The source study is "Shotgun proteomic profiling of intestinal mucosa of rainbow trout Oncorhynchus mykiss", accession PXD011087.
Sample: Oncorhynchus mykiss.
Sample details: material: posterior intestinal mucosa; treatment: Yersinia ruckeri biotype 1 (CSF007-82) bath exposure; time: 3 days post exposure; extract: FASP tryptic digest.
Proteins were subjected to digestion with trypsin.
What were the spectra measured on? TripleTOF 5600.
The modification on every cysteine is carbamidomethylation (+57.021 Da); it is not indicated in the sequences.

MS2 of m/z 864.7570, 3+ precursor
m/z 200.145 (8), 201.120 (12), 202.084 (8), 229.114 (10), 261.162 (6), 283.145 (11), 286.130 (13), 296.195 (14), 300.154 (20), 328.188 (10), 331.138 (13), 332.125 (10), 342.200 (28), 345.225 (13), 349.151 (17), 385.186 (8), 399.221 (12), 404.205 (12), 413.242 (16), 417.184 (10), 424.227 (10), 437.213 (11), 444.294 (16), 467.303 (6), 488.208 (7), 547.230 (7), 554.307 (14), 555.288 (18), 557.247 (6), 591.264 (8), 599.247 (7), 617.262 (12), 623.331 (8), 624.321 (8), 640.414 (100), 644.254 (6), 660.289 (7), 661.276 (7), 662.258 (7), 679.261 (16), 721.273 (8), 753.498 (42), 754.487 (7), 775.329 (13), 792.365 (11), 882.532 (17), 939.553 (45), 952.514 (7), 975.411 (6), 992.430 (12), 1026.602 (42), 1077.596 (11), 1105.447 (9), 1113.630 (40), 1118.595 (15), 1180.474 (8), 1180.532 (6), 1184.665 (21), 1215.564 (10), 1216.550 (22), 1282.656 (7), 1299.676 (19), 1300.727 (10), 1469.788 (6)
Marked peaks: y3 +GIR = 345.225; y4 +V = 444.294; y6 +PV = 640.414; y7 +L = 753.498; y8 +E = 882.532; y9 +G = 939.553; y10 +S = 1026.602; y11 +S = 1113.630; y12 +A = 1184.665; y13 +D = 1299.676; y15 +GL = 1469.788; b2 +NS = 202.084; b3 +F = 349.151; b6 +SQD = 679.261; b7 +I = 792.365; b9 +AE = 992.430; b11 +MG = 1180.474; y13-NH3 = 1282.656; b3-H2O = 331.138; b3-NH3 = 332.125; b7-NH3 = 775.329; b9-NH3 = 975.411; b10-H2O = 1105.447; PVV internal = 296.195; DIA internal = 300.154
Match: NSFSQDIAEMGLDASSGELPVVGIR (0.99)
Mods: none
Theoretical neutral mass: 2591.2537 Da
Precursor mass error: -1.8 ppm
Bonds covered: 17 of 24
Order taken from the database: N1-S2, S4-D6, A8-E9, P20-V21, G23-R25